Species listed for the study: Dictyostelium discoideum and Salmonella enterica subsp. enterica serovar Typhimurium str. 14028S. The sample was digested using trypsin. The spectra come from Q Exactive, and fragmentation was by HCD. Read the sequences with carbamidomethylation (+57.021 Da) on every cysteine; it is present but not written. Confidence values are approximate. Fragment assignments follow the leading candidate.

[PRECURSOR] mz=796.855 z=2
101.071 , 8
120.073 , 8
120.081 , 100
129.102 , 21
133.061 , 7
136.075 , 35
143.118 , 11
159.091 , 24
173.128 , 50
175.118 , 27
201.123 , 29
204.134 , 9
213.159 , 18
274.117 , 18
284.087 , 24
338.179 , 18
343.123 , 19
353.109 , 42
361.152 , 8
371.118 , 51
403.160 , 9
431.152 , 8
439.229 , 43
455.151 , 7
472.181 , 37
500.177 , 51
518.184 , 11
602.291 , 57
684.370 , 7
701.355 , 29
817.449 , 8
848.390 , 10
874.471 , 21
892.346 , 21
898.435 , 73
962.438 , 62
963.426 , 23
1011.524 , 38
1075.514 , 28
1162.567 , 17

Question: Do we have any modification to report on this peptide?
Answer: Yes, record cyclisation to pyroglutamate on the N-terminus and oxidation on M8.

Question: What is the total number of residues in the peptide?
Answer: Length: 13 residues.

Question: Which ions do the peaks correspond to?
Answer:
y(1) +R 175.118
y(2) +Y 338.179
y(3) +T 439.229
y(4) +Y 602.291
y(5) +V 701.355
y(6) +M[Oxidation] 848.390
y(7) +N 962.438
y(8) +I 1075.514
b(3) +[Gln->pyro-Glu]-QGD 284.087
b(4) +S 371.118
b(5) +F 518.184
b(8) +INM[Oxidation] 892.346
y(7)-CH4SO 898.435
y(8)-CH4SO 1011.524
b(4)-H2O 353.109
b(5)-H2O 500.177
a(4) 343.123
int NM[Oxidation]V 361.152
Imm-Q 101.071
Imm-F 120.081
Imm-Y 136.075

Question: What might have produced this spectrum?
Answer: [Gln->pyro-Glu]-QGDSFINM[Oxidation]VYTYR 0.99

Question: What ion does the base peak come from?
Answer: The annotation at m/z 120.081 is Imm-F, which stands for the immonium ion of phenylalanine.

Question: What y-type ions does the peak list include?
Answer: y1, y2, y3, y4, y5, y6, y7 and y8.

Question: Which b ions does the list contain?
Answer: b3, b4, b5 and b8.

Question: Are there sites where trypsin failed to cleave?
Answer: None were missed.